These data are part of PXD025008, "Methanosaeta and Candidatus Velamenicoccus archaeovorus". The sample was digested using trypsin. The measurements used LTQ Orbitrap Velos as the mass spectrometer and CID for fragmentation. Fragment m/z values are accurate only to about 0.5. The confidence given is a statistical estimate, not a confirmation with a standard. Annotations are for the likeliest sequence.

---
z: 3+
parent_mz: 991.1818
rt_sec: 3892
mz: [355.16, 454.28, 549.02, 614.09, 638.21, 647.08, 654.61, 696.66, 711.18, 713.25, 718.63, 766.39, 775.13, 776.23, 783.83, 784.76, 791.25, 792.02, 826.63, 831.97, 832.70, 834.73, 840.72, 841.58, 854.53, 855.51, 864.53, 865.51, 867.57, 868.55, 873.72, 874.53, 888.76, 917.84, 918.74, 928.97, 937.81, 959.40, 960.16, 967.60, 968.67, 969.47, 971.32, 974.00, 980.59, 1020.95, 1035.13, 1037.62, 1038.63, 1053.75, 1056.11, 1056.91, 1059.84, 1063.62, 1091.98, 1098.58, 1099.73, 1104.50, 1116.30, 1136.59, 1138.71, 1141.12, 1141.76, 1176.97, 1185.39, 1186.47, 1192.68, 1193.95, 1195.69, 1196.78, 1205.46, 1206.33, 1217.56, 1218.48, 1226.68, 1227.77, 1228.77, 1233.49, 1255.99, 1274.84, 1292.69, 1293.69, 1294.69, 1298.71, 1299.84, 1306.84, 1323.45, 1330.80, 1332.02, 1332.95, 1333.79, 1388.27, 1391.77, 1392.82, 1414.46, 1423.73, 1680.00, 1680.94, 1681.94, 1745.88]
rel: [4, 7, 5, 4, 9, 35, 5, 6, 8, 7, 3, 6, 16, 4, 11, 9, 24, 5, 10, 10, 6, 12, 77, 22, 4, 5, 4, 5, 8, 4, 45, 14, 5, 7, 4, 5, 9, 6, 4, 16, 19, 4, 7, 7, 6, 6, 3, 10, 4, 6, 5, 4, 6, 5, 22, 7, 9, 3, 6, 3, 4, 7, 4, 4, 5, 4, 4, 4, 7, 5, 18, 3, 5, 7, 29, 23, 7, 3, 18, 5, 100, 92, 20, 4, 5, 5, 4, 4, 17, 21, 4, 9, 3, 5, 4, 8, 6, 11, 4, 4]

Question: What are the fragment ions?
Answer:
y12²⁺ 647.08
y13²⁺ 696.66
y6 766.39
b14²⁺ 791.25
a8 826.63
b15²⁺ 840.72
b8 854.53
y7 867.57
y7+i 868.55
y16²⁺ 873.72
y17²⁺ 937.81
b9 967.60
y8 980.59
y9 1037.62
y9+i 1038.63
b10 1098.58
y20²⁺ 1116.30
y10 1138.71
y11 1195.69
y11+i 1196.78
b11 1226.68
b11+i 1227.77
y12 1292.69
y12+i 1293.69
y13 1391.77
b15 1680.00
y16 1745.88

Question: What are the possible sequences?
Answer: GQYGHVVLIMQPQEVPGTGITFEETLK (firm, 99%)

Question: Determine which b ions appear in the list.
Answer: b8, b9, b10, b11, b14 and b15.

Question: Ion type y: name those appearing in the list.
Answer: y6, y7, y8, y9, y10, y11, y12, y13, y16, y17 and y20.

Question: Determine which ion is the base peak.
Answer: The ion at m/z 1292.69 is y12, corresponding to the last 12 residues (PGTGITFEETLK), charge 1+.